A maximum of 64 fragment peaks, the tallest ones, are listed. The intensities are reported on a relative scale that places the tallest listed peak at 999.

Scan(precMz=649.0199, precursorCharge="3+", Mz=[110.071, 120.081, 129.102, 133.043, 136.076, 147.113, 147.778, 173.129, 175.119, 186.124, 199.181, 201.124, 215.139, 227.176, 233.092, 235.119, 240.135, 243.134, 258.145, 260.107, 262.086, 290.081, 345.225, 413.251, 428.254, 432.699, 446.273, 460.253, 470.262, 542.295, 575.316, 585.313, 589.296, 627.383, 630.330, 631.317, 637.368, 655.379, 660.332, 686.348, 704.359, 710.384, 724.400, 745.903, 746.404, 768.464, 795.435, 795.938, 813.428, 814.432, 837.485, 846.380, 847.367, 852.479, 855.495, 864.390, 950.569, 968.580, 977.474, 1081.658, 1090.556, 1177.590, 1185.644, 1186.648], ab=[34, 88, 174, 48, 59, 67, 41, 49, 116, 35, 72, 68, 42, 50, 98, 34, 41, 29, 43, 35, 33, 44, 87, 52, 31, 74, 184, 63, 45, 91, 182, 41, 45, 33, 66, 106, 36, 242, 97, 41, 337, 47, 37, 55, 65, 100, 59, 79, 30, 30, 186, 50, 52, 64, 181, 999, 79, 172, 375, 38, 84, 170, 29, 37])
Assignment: GKGAVELISLIC[+57.0215]EETGIR
Match confidence: 99%
Also possible: nothing close
Modifications: carbamidomethylation on C12
Elemental formula: C83H145N23O28S
Precursor mass error: +1.5 ppm
Share of listed intensity explained: 73%
Measured neutral mass: 1944.038 Da
Order taken from the database: G1-K2, G3-V5, G16-I17
Interpreted peaks: immonium C(cam) = 133.043, IS-CO internal = 173.129, y1 = 175.119, b2 = 186.124, LI-CO internal = 199.181, IS internal = 201.124, EL-CO internal = 215.139, LI internal = 227.176, EL internal = 243.134, C[+57.0215]E-CO internal = 262.086, C[+57.0215]E internal = 290.081, y3 = 345.225, b5 = 413.251, b9 2+ = 428.254, y7 2+ = 432.699, y4 = 446.273, b6 = 542.295, y5 = 575.316, y10 2+ = 589.296, a7 = 627.383, b7-H2O = 637.368, b7 = 655.379, y6-H2O = 686.348, y6 = 704.359, b8 = 768.464, b9-H2O = 837.485, y7-H2O = 846.380, y7-NH3 = 847.367, b9 = 855.495, y7 = 864.390, b10-H2O = 950.569, b10 = 968.580, y8 = 977.474, b11 = 1081.658, y9 = 1090.556, y10 = 1177.590

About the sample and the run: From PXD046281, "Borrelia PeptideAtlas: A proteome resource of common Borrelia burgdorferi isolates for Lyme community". Species of origin: Borreliella burgdorferi. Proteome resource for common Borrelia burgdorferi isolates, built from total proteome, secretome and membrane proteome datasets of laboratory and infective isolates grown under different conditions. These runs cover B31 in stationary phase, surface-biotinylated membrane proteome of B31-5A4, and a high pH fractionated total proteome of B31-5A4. The sample: run type: fraction series; strain: B31-5A4; extract: total proteome, high pH reversed-phase fractionation; fraction: fraction 7.